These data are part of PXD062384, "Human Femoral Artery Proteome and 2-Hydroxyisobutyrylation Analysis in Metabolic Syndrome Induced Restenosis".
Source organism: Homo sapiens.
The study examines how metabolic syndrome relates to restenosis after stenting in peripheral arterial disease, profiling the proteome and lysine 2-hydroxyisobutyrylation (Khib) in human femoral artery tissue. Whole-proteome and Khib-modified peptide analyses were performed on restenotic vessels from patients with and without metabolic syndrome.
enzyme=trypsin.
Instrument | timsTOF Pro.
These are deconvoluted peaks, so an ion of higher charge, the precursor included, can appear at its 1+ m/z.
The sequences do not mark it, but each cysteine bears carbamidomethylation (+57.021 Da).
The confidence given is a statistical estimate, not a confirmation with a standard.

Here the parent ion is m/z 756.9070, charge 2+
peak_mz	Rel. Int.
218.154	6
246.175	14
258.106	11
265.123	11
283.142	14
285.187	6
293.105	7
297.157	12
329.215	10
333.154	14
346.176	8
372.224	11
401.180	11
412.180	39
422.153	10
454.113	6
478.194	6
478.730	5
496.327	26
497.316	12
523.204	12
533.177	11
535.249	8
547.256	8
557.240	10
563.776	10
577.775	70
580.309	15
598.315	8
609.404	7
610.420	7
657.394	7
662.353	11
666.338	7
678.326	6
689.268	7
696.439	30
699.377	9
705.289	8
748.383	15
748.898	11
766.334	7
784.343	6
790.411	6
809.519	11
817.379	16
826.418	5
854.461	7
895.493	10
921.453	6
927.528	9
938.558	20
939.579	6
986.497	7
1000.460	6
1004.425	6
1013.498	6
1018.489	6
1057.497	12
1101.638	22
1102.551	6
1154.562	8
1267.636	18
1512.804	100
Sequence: PGQEYEISLHIVK
Chance of being right: 99%
Modifications: none
Error: +0.7 ppm
Bonds covered: 9 of 12
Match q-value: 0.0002
Protein match: Tenascin (TNC, P24821)
Residues: 775-787
Order taken from the database: P1-Q3, V12-K13
Ions assigned: y4 = 496.327 | y5 = 609.404 | y6 = 696.439 | y7 = 809.519 | y8 = 938.558 | y9 = 1101.638 | b3 = 283.142 | b4 = 412.180 | b7 = 817.379 | b10 = 1154.562 | b10++ = 577.775 | b11 = 1267.636 | y12-H2O++ = 699.377 | b5-H2O = 557.240 | b9-NH3 = 1000.460 | precursor-NH3++ = 748.383 | precursor = 1512.804 | int EYE = 422.153 | int GQEY = 478.194